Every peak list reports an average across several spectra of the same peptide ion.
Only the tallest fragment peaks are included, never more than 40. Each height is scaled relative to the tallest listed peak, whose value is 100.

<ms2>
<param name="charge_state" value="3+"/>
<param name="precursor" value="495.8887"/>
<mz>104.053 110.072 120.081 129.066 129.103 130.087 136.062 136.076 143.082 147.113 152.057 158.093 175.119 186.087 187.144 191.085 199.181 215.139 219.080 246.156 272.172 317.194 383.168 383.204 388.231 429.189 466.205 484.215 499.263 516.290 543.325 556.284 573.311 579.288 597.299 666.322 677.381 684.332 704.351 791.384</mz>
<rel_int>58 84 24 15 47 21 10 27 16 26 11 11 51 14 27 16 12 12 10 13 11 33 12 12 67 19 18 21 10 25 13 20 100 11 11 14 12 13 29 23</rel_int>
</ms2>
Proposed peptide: AGGGS(ph)ATLSMGQAAAR
Estimated confidence: tentative
Next best: AGGGSAT(ph)LSMGQAAAR (tentative)
Taxon: Escherichia coli
Labelled peaks for the first candidate:
imm(M): 104.05
b2: 129.07
AA internal: 143.08
a3: 158.09
y1: 175.12
b3: 186.09
TL-CO internal: 187.14
SM-CO internal: 191.09
TL internal: 215.14
SM internal: 219.08
y2: 246.16
y3: 317.19
b6-H3PO4: 383.17
y4: 388.23
b7-H3PO4: 484.22
y5-NH3: 499.26
y5: 516.29
y6-NH3: 556.28
y6: 573.31
b8-H3PO4: 597.30
b9-H3PO4: 684.33
y7: 704.35
y8: 791.38

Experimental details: The sample is from Escherichia coli. Dissociation method: HCD.